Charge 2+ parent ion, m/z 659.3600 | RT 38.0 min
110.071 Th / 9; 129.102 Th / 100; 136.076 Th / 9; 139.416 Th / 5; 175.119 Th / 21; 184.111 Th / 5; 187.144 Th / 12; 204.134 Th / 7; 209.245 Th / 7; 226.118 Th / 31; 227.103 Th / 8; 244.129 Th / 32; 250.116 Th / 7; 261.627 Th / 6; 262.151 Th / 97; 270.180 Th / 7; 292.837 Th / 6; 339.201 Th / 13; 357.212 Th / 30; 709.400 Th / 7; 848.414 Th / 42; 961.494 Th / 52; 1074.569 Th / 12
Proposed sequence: KDIVEASSQKGR [0.90]
Modifications: none; Bonds covered: 3 of 11; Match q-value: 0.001; From protein: Cap-specific mRNA (nucleoside-2'-O-)-methyltransferase 1 (CMTR1, Q8N1G2); Precursor neutral mass: 1316.705 Da; Order taken from the database: K1-D2, V4-G11
Peak identities: 175.119 (y1), 226.118 (b2-H2O), 227.103 (b2-NH3), 244.129 (b2), 339.201 (b3-H2O), 357.212 (b3), 961.494 (y9), 1074.569 (y10)

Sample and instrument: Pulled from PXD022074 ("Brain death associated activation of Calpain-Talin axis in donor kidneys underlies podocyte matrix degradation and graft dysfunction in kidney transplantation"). Sample from Homo sapiens. The sample: run type: fraction series; material: kidney cortex biopsy, pooled; fraction: gel slice 15. Proteins were digested with trypsin. Analysis was carried out on Q Exactive HF.